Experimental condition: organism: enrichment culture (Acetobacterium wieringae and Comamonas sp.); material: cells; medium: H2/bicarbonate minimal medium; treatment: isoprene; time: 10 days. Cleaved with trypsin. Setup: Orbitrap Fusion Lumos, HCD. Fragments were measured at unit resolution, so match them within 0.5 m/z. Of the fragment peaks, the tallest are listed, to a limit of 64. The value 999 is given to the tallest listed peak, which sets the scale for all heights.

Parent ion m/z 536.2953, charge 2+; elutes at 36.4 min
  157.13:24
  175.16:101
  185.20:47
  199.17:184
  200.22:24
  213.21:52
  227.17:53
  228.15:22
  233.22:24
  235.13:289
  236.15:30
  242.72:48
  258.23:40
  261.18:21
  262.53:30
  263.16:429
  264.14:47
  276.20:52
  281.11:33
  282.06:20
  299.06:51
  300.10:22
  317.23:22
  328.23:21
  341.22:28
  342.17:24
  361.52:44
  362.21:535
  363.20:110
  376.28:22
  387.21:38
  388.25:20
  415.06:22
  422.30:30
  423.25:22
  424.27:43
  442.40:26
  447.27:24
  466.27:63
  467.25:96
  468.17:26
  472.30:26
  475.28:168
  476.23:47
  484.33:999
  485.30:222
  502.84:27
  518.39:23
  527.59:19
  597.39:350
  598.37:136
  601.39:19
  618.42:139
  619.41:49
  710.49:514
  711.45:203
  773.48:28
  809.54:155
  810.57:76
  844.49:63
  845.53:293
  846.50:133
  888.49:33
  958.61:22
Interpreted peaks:
| m/z | ion |
|---|---|
| 175.16 | y1 +R |
| 387.21 | y3 +PD |
| 484.33 | y4 +P |
| 242.72 | y4 2+ |
| 597.39 | y5 +I |
| 710.49 | y6 +L |
| 809.54 | y7 +V |
| 263.16 | b2 +DF |
| 362.21 | b3 +V |
| 475.28 | b4 +L |
| 157.13 | y1-H2O |
| 466.27 | y4-H2O |
| 467.25 | y4-NH3 |
| 235.13 | a2 |
| 447.27 | a4 |
| 363.20 | b3 isotope |
| 468.17 | y4-NH3 isotope |
| 476.23 | b4 isotope |
| 485.30 | y4 isotope |
| 598.37 | y5 isotope |
| 711.45 | y6 isotope |
| 810.57 | y7 isotope |
Candidate sequences:
1) DFVLIPPDR (99%)
Modifications: none | Chemical formula: C50H78N12O14 | Theoretical neutral mass: 1070.5760 Da | Mass error: +0.0 ppm | Explained intensity: 70% | Bond coverage: 6 of 8 | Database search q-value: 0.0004 | Neutral mass: 1070.576 Da